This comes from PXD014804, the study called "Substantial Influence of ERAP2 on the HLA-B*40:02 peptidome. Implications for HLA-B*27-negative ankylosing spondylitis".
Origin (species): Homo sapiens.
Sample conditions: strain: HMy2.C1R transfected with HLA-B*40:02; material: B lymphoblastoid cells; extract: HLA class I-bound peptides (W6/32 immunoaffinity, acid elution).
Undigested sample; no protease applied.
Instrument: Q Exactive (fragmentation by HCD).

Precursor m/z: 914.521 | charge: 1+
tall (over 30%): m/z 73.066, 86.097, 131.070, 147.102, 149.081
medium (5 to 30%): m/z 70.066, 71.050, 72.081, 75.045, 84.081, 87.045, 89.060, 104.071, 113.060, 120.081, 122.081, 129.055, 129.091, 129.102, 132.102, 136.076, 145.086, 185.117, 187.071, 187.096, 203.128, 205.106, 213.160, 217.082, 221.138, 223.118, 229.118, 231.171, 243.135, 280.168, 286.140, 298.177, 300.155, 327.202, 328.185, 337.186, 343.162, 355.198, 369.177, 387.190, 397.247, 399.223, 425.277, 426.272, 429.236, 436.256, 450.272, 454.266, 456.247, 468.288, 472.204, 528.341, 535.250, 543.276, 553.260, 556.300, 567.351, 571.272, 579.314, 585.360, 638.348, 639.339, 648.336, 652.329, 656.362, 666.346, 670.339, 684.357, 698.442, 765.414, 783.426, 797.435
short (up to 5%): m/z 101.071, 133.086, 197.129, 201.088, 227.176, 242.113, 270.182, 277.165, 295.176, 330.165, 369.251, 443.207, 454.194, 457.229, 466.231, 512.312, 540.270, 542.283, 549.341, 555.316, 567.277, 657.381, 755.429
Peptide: SEIGPSLVI
Estimated probability: 0.99
Calculated mass: 913.5120 Da | Explained intensity: 34% | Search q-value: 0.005 | Protein's organism: Homo sapiens | Precursor neutral mass: 913.514 Da
Peak labels: 132.102 y1+, 231.171 y2+, 528.341 y5+, 585.360 y6+, 698.442 y7+, 217.082 b2+, 330.165 b3+, 387.190 b4+, 571.272 b6+, 684.357 b7+, 783.426 b8+, 213.160 y2-H2O+, 567.351 y6-H2O+, 369.177 b4-H2O+, 466.231 b5-H2O+, 553.260 b6-H2O+, 666.346 b7-H2O+, 765.414 b8-H2O+, 543.276 a6+, 656.362 a7+, 755.429 a8+, 242.113 internal GPS, 280.168 internal PSL-H2O, 298.177 internal PSL, 300.155 internal EIG, 355.198 internal IGPS, 397.247 internal PSLV, 70.066 immonium P, 72.081 immonium V, 86.097 immonium L/I